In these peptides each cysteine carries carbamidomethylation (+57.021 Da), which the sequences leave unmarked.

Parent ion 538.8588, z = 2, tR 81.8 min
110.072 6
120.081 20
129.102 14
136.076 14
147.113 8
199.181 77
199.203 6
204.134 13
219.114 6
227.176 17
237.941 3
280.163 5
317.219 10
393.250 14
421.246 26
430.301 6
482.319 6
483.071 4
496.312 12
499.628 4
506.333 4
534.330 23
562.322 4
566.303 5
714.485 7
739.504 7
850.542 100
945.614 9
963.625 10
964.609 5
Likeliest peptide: LLE[-18.0106]PVLLLGK
Match confidence: 0.90
Mods: dehydration on E3
Formula: C53H93N11O12
Calculated monoisotopic mass: 1075.7005 Da
Matched intensity: 74%
Protein's organism: Mus musculus
Measured neutral mass: 1075.703 Da
Order not fixed by the main ion series: P4-V5
Peak identities: 129.102 = y1-H2O, 147.113 = y1, 199.181 = a2, 204.134 = y2, 227.176 = b2, 317.219 = y3, 421.246 = internal LE[-18.0106]PV, 430.301 = y4, 482.319 = y9^2, 506.333 = a5, 534.330 = b5, 739.504 = y7, 850.542 = y8, 945.614 = y9-H2O, 963.625 = y9

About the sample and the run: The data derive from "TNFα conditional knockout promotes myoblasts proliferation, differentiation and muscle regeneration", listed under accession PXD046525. The sample originates from Mus musculus. The peptides come from proteins digested with trypsin. MS instrument: Orbitrap Exploris 480 | fragmentation: HCD.